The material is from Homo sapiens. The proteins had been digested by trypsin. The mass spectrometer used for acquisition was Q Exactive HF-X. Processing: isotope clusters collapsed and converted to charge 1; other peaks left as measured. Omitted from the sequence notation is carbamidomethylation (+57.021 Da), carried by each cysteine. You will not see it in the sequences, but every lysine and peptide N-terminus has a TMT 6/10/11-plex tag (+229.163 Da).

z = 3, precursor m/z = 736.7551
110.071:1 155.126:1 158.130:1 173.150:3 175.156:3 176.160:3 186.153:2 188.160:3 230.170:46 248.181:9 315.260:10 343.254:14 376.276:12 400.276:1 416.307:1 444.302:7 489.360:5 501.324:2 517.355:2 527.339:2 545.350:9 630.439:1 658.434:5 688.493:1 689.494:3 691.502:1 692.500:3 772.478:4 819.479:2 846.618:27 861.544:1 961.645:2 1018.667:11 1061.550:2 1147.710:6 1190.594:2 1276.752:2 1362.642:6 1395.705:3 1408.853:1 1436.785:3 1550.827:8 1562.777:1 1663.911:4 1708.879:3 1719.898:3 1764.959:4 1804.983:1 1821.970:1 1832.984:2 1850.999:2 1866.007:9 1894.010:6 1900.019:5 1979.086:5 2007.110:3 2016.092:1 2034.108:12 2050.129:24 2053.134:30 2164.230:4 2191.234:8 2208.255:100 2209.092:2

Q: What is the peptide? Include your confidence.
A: LTTINCEEGDKLK
Confidence: 99%

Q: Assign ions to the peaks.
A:
m/z 230.17: cleaved tag
m/z 315.26: a1
m/z 343.25: b1
m/z 376.28: y1
m/z 416.31: a2
m/z 444.30: b2
m/z 489.36: y2
m/z 501.32: y5-NH3^2
m/z 517.36: a3
m/z 527.34: b3-H2O
m/z 545.35: b3
m/z 630.44: a4
m/z 658.43: b4
m/z 772.48: b5
m/z 846.62: y3
m/z 961.65: y4
m/z 1018.67: y5
m/z 1061.55: b7
m/z 1147.71: y6
m/z 1190.59: b8
m/z 1276.75: y7
m/z 1362.64: b10
m/z 1436.79: y8
m/z 1550.83: y9
m/z 1663.91: y10
m/z 1719.90: b11
m/z 1764.96: y11
m/z 1804.98: a12
m/z 1832.98: b12
m/z 1866.01: y12
m/z 2208.26: p

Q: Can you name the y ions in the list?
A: y1, y2, y3, y4, y5, y6, y7, y8, y9, y10, y11 and y12.